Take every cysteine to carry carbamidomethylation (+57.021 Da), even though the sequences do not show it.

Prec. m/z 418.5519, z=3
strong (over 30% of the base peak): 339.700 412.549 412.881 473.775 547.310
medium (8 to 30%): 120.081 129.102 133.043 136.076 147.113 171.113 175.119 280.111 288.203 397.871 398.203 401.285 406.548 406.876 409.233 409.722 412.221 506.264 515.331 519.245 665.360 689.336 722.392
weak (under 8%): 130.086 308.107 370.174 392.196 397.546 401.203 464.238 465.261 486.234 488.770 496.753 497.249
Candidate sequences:
- CFSRSTNLIR	0.99
Elemental formula: C52H88N18O16S; Precursor error: -0.6 ppm; Share of listed intensity explained: 53%; Neutral mass: 1252.634 Da
Labelled peaks:
| m/z | ion |
|---|---|
| 120.08 | immonium F |
| 133.04 | a1 |
| 175.12 | y1 |
| 280.11 | a2 |
| 288.20 | y2 |
| 308.11 | b2 |
| 401.29 | y3 |
| 412.55 | prec-H2O 3+ |
| 412.88 | prec-NH3 3+ |
| 465.26 | y8-NH3 2+ |
| 473.78 | y8 2+ |
| 515.33 | y4 |
| 547.31 | y9 2+ |

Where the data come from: The sample: run type: standard. Fragmented using HCD. No biological sample was used; the peptides were synthesised.